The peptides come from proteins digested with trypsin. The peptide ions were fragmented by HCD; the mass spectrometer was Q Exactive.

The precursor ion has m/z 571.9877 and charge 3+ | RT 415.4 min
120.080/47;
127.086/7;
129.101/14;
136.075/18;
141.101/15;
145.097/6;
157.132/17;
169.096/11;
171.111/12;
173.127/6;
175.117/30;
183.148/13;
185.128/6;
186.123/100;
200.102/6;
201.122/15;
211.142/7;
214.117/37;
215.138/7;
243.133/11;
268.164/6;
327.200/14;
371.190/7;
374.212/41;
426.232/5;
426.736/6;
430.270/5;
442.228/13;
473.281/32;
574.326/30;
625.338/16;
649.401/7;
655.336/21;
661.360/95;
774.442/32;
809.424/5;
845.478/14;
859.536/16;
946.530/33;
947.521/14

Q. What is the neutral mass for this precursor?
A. 1712.941 Da. Working: subtract the proton mass 1.00728 from the m/z, then multiply by 3.

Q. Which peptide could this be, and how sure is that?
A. NVLEQAITAISTVAQR - almost certain, 99%

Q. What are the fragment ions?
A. 157.132 = int. AI-CO | 171.111 = int. VA | 173.127 = int. IS-CO | 175.117 = y1 | 185.128 = int. AI | 186.123 = a2 | 200.102 = int. QA | 201.122 = int. IS | 214.117 = b2 | 215.138 = int. IT | 243.133 = int. LE | 327.200 = b3 | 371.190 = int. LEQ | 374.212 = y3 | 442.228 = int. LEQA | 473.281 = y4 | 574.326 = y5 | 655.336 = b6 | 661.360 = y6 | 774.442 = y7 | 845.478 = y8 | 946.530 = y9

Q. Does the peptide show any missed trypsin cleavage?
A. Count: 0.